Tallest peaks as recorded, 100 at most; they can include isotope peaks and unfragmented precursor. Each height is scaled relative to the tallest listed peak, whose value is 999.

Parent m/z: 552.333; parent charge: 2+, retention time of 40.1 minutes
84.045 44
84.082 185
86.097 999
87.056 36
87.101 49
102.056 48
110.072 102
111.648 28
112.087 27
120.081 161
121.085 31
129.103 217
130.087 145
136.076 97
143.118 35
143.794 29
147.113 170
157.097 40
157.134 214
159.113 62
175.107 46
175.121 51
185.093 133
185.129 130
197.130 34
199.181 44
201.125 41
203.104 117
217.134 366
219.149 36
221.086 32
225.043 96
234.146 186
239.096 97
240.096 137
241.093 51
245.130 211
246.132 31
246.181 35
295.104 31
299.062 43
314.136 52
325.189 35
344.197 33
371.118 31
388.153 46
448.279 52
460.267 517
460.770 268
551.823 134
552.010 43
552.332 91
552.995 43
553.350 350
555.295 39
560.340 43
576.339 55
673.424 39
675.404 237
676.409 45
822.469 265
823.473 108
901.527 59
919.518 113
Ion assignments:
* 147.113 = y1 +K
* 234.146 = y2 +S
* 448.279 = y4 +TI
* 576.339 = y5 +Q
* 675.404 = y6 +V
* 822.469 = y7 +F
* 919.518 = y8 +P
* 460.267 = y8^2
* 185.129 = b2 +IA
* 129.103 = y1-H2O
* 130.087 = y1-NH3
* 901.527 = y8-H2O
* 157.134 = a2
* 552.332 = parent^2
* 201.125 = int. IS
* 217.134 = int. PF-CO
* 245.130 = int. PF
* 344.197 = int. PFV
* 84.045 = imm(Q-NH3)
* 84.082 = imm(K-NH3)
* 86.097 = imm(L/I)
* 120.081 = imm(F)
* 87.101 = imm(L/I) iso1
* 121.085 = imm(F) iso1
* 246.132 = int. PF iso1
* 460.770 = y8^2 iso1
* 676.409 = y6 iso1
* 823.473 = y7 iso1
Putative IDs:
#1 IAPFVQTISK (prob. 99%)
Calculated monoisotopic mass: 1102.6386 Da
Share of listed intensity explained: 68%
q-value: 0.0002
Source protein: glycine--tRNA ligase (glyS, Q54PF9)
Residues: 576-585
Organism: Dictyostelium discoideum
Neutral mass: 1102.651 Da

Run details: The biological source of the sample is Dictyostelium discoideum. The study identifies the PripA-TbcrA complex acting as a Rab GAP cascade during macropinosome maturation in Dictyostelium. Proteins bound to PripA-GFP were pulled down with anti-GFP beads, separated by SDS-PAGE, and each lane was cut into three slices for LC-MS/MS. Anti-GFP immunoprecipitation from cell lysates, SDS-PAGE, lane cut into three slices, in-gel trypsin digestion; Easy-nLC1000 C18 120 min gradient, Q Exactive top-15 DDA HCD. Digestion protease: trypsin. Run on Q Exactive, fragmented with HCD.